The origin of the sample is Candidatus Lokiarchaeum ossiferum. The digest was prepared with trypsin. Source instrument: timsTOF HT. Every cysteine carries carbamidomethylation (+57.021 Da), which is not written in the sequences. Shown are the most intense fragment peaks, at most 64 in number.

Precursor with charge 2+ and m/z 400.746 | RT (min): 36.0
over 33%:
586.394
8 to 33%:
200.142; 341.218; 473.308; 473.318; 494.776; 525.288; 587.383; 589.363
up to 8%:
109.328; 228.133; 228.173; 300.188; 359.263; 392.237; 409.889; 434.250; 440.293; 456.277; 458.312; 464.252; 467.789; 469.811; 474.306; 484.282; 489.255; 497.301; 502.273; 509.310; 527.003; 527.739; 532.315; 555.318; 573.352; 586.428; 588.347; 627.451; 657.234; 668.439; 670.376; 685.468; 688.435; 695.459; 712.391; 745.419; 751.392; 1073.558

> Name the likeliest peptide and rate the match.
DVINIVK (98%)

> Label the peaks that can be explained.
200.142 = internal IN-28 | 228.133 = internal IN | 228.173 = y2-18 | 300.188 = a3 | 341.218 = internal INI | 359.263 = y3 | 392.237 = prec-17^2+ | 456.277 = y4-17 | 473.308 = y4 | 555.318 = b5 | 586.394 = y5 | 668.439 = y6-17 | 685.468 = y6

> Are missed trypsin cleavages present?
None were missed.